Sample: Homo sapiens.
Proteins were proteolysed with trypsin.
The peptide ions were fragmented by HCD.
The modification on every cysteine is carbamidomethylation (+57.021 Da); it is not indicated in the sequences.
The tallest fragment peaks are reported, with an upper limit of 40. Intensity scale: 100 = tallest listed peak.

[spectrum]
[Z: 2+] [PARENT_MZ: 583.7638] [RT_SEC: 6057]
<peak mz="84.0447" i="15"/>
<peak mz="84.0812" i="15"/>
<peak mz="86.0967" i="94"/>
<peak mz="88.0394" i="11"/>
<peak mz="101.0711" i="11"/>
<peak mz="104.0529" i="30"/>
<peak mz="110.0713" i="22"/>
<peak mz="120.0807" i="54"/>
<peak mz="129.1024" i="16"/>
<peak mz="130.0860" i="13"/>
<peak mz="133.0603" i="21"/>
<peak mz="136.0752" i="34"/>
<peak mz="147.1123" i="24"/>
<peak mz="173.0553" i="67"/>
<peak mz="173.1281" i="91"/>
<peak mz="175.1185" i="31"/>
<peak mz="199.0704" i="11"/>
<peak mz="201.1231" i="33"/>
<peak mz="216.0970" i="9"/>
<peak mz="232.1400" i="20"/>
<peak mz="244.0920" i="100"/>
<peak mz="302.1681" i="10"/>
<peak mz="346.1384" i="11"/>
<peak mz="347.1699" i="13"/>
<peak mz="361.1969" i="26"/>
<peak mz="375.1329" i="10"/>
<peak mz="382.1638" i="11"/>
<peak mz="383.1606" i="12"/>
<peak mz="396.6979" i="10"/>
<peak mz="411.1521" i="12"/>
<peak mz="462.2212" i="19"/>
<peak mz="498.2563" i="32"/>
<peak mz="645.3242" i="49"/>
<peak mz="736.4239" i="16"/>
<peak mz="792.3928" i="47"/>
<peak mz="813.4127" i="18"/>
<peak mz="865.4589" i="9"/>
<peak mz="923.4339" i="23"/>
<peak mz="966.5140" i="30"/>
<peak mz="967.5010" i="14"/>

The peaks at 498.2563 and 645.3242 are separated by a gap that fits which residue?
Observed 147.0679, residue mass 147.0684, matched to phenylalanine (F).

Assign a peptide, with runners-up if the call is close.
{"DGAMFFHWR": 0.99}

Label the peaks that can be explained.
88.0394 = a1, 104.0529 = imm(M), 110.0713 = imm(H), 120.0807 = imm(F), 173.0553 = b2, 175.1185 = y1, 216.0970 = a3, 244.0920 = b3, 361.1969 = y2, 375.1329 = b4, 396.6979 = y5++, 462.2212 = y6++, 498.2563 = y3, 645.3242 = y4, 792.3928 = y5, 923.4339 = y6

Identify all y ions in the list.
y1, y2, y3, y4, y5 and y6.

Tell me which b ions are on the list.
b2, b3 and b4.

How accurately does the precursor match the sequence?
Error in ppm: +0.3 (calculated m/z 583.7636).